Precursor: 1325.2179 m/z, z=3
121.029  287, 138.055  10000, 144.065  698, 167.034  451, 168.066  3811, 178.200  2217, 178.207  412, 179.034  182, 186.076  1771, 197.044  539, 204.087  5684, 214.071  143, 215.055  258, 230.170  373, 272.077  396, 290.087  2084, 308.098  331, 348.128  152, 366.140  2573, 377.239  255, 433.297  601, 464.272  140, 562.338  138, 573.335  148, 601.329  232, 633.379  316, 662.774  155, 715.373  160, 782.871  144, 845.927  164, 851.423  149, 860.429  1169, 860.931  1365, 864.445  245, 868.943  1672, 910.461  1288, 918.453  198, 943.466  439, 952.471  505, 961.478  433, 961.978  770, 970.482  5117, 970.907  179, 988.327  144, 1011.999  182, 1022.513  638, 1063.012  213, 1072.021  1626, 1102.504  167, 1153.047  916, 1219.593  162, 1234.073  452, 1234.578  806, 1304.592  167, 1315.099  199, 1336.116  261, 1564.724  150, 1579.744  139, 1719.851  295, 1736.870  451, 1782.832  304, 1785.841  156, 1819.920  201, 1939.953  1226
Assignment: [+229.1629]-FSHN[+2236.7623]GTC[+57.0215]AAEGK[+229.1629]
Posterior probability: 90%
Modified residues: a TMT 6/10/11-plex tag on the N-terminus, an N-glycan of composition HexNAc4Hex5NeuGc2 on N4, carbamidomethylation on C7 and a TMT 6/10/11-plex tag on K12
Monoisotopic mass: 3972.6340 Da
Precursor error: -0.5 ppm
Explained intensity: 75%
Backbone bonds with an ion: 8 of 11
Species: Mus musculus
Order not fixed by the main ion series: G5-T6, C7-A8, G11-K12
Peak identities: oxonium HexNAc fragment = 138.055; oxonium HexNAc fragment = 144.065; oxonium HexNAc-2H2O = 168.066; oxonium HexNAc-H2O = 186.076; oxonium HexNAc = 204.087; intact tag = 230.170; oxonium NeuGc-H2O = 290.087; oxonium NeuGc = 308.098; oxonium HexHexNAc = 366.140; b1 = 377.239; y2 = 433.297; b2 = 464.272; y3 = 562.338; a3 = 573.335; b3 = 601.329; y4 = 633.379; b4 = 715.373; y6 = 864.445; Y0(2+) = 868.943; Y1(2+) = 970.482; y8 = 1022.513; Y2(2+) = 1072.021; Y3(2+) = 1153.047; Y4(2+) = 1234.073; Y4(2+)+i = 1234.578; b10 = 1304.592; Y5(2+) = 1315.099; Y0 = 1736.870; Y1 = 1939.953

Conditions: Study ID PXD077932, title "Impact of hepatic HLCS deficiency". Organism: Mus musculus. Sample details: run type: fraction series; material: liver; genotype: Hlcs floxed; time: 24 h fasted; tmt mix: eGFP-injected control and iCre-injected Hlcs liver knockout; fraction: 16. Peptides were produced with trypsin as the protease. Fragmentation was carried out by HCD, with Orbitrap Fusion Lumos as the instrument.